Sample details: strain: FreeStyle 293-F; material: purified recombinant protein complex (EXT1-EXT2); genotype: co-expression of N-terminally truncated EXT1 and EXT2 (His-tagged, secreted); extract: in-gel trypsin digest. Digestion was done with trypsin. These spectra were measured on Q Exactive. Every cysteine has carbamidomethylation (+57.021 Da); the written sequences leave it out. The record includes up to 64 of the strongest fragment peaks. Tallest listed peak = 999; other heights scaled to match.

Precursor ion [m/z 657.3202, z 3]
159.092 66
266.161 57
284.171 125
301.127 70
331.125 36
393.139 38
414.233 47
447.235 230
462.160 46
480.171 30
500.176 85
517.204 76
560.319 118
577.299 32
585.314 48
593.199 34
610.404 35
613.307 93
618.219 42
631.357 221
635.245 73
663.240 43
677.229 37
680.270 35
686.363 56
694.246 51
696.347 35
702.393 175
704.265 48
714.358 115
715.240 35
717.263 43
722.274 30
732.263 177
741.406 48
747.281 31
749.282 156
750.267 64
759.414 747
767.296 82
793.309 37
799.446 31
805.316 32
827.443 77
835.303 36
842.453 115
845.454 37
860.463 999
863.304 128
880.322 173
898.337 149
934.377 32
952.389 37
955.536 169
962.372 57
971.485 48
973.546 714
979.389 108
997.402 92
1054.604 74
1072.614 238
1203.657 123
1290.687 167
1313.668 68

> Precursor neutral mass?
1968.939 Da; that is (m/z − 1.00728) times 3.

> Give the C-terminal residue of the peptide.
K = lysine.

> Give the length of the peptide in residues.
Number of residues: 17.

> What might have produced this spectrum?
{"WTNDYSMVLTGAAIYHK": "confident, 99%"}

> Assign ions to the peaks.
- y2, 284.171
- y3, 447.235
- y4, 560.319
- y5, 631.357
- y6, 702.393
- y7, 759.414
- y8, 860.463
- y9, 973.546
- y10, 1072.614
- y11, 1203.657
- y12, 1290.687
- b4, 517.204
- b5, 680.270
- b6, 767.296
- b7, 898.337
- b8, 997.402
- y2-H2O, 266.161
- y8-H2O, 842.453
- y9-H2O, 955.536
- y10-H2O, 1054.604
- b4-NH3, 500.176
- b5-NH3, 663.240
- b6-H2O, 749.282
- b6-NH3, 750.267
- b7-H2O, 880.322
- b8-H2O, 979.389
- internal YH, 301.127
- internal TND, 331.125
- internal NDY, 393.139
- internal NDYS, 480.171
- imm. W, 159.092

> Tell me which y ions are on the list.
y2, y3, y4, y5, y6, y7, y8, y9, y10, y11 and y12.